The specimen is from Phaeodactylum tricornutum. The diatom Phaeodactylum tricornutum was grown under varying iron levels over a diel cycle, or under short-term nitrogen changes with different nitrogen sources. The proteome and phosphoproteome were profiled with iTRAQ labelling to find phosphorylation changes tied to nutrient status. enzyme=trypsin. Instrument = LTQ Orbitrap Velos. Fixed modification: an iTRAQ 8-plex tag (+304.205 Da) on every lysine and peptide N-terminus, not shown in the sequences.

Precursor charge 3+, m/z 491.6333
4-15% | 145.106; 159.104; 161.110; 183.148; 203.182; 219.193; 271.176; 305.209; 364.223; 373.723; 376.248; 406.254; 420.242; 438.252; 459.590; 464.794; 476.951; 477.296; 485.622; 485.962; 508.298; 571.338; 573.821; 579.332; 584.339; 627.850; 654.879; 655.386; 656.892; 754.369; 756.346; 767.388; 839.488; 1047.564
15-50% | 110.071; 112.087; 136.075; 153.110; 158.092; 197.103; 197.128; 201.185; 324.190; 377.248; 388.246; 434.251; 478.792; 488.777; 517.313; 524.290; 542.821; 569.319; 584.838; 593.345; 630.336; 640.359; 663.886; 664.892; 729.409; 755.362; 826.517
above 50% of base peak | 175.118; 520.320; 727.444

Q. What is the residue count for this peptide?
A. It contains 10 residues.

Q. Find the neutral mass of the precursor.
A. It comes to 1471.878 Da, via (m/z − 1.00728) × 3.

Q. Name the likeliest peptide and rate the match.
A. EGRVPLQTLR
Posterior probability: 0.99
Could also be: none

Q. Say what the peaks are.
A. 175.118 y1, 517.313 y4, 727.444 y6, 364.223 y6 2+, 826.517 y7, 520.320 y9 2+, 434.251 b1, 324.190 b3 2+, 373.723 b4 2+, 478.792 b6 2+, 542.821 b7 2+, 593.345 b8 2+, 158.092 y1-NH3, 271.176 y2-NH3, 729.409 b4-NH3, 584.339 b8-H2O 2+, 584.838 b8-NH3 2+, 406.254 a1, 485.622 precursor-H2O 3+, 485.962 precursor-NH3 3+, 197.128 internal VP, 112.087 Imm-R-NH3, 305.209 whole tag

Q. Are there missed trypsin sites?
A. Cleavage did not occur after R3; the total is 1.

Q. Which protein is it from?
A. Small ribosomal subunit protein uS3c (rps3, A0T0I5), residues 174 to 183.